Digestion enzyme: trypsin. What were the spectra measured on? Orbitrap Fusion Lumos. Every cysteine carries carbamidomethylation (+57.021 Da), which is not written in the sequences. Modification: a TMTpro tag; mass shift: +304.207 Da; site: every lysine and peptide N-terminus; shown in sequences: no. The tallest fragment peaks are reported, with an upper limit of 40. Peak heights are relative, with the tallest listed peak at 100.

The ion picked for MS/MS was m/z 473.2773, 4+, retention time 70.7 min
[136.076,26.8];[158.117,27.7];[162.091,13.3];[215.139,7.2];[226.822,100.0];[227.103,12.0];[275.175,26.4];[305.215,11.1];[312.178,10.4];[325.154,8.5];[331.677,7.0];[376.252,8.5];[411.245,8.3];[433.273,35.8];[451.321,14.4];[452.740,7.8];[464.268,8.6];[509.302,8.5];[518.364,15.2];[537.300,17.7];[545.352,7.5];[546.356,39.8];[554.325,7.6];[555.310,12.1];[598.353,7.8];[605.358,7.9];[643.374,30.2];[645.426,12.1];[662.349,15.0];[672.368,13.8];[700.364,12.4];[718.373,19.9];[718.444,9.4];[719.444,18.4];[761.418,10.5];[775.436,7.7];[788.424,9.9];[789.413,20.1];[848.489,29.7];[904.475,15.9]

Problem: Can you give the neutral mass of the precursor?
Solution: The calculation (m/z − 1.00728) × 4 returns 1889.080 Da.

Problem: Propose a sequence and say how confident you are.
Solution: AGLVELVEINHVHR
How sure: confident, 99%

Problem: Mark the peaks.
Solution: 312.178 -> y2, 411.245 -> y3, 662.349 -> y5, 331.677 -> y5++, 775.436 -> y6, 904.475 -> y7, 452.740 -> y7++, 376.252 -> b1, 433.273 -> b2, 546.356 -> b3, 645.426 -> b4, 518.364 -> a3, 305.215 -> tag ion